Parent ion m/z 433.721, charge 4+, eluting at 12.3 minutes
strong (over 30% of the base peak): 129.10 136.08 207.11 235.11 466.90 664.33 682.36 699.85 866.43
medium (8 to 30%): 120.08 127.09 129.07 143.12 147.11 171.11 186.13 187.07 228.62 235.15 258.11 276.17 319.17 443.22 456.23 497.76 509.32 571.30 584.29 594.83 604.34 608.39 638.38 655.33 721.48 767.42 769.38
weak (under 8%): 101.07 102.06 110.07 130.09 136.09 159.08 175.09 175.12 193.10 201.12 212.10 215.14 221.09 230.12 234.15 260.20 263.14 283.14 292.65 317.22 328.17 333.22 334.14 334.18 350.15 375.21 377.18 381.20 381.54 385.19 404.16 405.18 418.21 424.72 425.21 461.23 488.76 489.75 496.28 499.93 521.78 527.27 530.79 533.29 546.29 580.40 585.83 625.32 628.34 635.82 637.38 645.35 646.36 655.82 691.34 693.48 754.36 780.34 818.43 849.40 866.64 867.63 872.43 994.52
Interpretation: AYVAGEFKPNAGAHSGR
Conf.: 99%
PTMs: none; Source protein: Sulfite reductase, dissimilatory-type subunit alpha (dsvA, P45574); Protein's organism: Nitratidesulfovibrio vulgaris
Identified fragments: 101.07 is int(AG-CO); 102.06 is immonium E; 110.07 is immonium H; 120.08 is immonium F; 129.07 is int(AG); 136.08 is immonium Y; 143.12 is int(VA-CO); 159.08 is int(GE-CO); 171.11 is int(VA); 175.12 is y1; 187.07 is int(GE); 207.11 is a2; 212.10 is int(PN); 228.62 is y4^2; 235.11 is b2; 235.15 is int(YV-CO); 258.11 is int(AGE); 263.14 is int(YV); 276.17 is int(FK); 283.14 is int(PNA); 292.65 is y6^2; 319.17 is y3; 328.17 is y7^2; 334.18 is b3; 381.20 is y11^3; 385.19 is y8^2; 405.18 is int(AGEF); 424.72 is b8-H2O^2; 425.21 is b8-NH3^2; 443.22 is y13^3; 456.23 is y4; 466.90 is y14^3; 488.76 is y10-H2O^2; 497.76 is y10^2; 499.93 is y15^3; 527.27 is y5; 571.30 is y11^2; 584.29 is y6; 635.82 is y12^2; 655.33 is y7; 655.82 is y13-NH3^2; 664.33 is y13^2; 691.34 is y14-NH3^2; 699.85 is y14^2; 769.38 is y8; 994.52 is y10

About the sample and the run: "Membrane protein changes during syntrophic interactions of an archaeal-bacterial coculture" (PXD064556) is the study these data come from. Organisms in this study: Nitratidesulfovibrio vulgaris str. Hildenborough and Methanococcus maripaludis S2. Sample conditions: material: whole cells; medium: CCMA medium, anaerobic, 37 °C; time: stationary phase. The enzyme used for digestion was trypsin. Mass spectrometer: Orbitrap Exploris 480. Fragmentation method: HCD.